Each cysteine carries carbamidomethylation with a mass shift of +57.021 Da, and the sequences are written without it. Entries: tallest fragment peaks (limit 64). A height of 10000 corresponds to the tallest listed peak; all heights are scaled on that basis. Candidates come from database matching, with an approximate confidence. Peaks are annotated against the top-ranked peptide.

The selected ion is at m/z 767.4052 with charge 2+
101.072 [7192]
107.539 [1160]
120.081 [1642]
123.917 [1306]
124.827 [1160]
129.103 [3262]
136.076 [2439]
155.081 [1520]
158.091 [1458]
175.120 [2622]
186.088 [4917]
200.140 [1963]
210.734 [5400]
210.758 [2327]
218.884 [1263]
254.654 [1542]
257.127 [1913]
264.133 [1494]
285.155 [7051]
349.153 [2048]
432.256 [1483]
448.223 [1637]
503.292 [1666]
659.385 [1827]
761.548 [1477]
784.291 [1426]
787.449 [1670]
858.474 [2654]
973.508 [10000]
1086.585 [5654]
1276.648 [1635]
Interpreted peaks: Imm-Q (101.072), a2 (129.103), Imm-Y (136.076), y1-NH3 (158.091), y1 (175.120), int GQ (186.088), b3 (285.155), int GQY (349.153), y4 (432.256), b4 (448.223), y5 (503.292), y7 (659.385), y8 (787.449), y9 (858.474), y10 (973.508), y11 (1086.585)
Rank 1: VGQYIDAQGVAGTVR
P(correct): 99%
Explained intensity: 68%; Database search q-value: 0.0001; Observed mass: 1532.796 Da

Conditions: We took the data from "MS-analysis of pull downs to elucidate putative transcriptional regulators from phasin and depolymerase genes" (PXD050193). The biological material was derived from Cupriavidus necator H16. Digestion enzyme: trypsin. Run on Q Exactive HF. Charge deconvolution was applied to those fragments whose charge was readable.